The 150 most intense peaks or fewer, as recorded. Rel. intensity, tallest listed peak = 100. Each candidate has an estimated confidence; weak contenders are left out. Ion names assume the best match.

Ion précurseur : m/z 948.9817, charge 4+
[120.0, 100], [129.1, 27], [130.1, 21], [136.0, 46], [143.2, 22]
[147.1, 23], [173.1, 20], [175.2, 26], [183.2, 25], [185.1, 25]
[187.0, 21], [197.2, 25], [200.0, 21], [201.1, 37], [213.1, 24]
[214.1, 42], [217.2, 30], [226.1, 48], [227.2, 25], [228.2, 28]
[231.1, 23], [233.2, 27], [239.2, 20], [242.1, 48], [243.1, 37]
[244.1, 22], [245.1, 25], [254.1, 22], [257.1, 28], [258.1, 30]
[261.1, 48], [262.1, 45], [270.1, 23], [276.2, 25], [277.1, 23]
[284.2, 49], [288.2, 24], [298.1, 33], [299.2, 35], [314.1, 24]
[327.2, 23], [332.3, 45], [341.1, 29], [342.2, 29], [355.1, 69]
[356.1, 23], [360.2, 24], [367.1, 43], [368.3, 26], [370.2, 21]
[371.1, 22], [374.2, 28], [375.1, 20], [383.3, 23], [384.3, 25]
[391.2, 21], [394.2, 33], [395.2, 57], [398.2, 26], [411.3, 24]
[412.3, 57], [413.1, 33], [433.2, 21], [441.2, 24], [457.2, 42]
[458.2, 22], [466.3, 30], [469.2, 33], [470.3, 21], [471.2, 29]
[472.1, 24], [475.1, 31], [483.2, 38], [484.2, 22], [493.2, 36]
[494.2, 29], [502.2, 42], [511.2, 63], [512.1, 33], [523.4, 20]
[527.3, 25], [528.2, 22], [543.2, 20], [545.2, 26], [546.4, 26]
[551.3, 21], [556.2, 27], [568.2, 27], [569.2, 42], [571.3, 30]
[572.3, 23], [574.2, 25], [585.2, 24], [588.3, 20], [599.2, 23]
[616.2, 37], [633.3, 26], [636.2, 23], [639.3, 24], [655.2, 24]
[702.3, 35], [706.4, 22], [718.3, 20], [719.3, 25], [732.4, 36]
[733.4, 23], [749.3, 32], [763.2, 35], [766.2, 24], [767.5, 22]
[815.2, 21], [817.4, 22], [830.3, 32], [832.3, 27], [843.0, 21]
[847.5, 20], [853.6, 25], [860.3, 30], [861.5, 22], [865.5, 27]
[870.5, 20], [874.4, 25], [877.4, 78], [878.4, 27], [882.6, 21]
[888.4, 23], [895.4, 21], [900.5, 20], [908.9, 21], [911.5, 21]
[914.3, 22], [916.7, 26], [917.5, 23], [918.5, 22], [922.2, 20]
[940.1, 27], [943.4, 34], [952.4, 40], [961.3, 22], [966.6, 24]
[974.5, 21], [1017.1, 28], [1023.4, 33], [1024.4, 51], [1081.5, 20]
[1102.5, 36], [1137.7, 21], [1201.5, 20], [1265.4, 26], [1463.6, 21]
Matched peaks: 147.1: y1 +K; 284.2: y2 +H; 569.2: y5 +GVE; 732.4: y6 +Y; 895.4: y7 +Y; 952.4: y8 +G; 1023.4: y9 +A; 1265.4: y11 +NQ; 1463.6: y13 +VV; 966.6: y17++; 1017.1: y18++ +T; 1081.5: y19++ +E; 242.1: b2 +QL; 299.2: b3 +G; 412.3: b4 +L; 511.2: b5 +V; 865.5: b8 +PQE; 129.1: y1-H2O; 551.3: y5-H2O; 394.2: b4-H2O; 847.5: b8-H2O; 214.1: a2; 120.0: Imm-F; 136.0: Imm-Y
Possible identities:
1) QLGLVPQEFNFNPFETVQQIVVNQAGYYGVEHK - secure
Formula: C175H258N44O51
Monoisotopic mass: 3791.8948 Da
Error: +0.8 ppm
Share of listed intensity explained: 20%
Backbone bonds with an ion: 17 of 32
Precursor neutral mass: 3791.898 Da

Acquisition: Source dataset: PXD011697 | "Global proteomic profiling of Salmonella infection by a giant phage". Species sampled: Salmonella phage SPN3US. Sample conditions: material: cells; medium: M9CA medium with glucose. Digestion protease: trypsin. Data were collected on Orbitrap Fusion Lumos. Expect fragment mass errors of up to 0.5 m/z.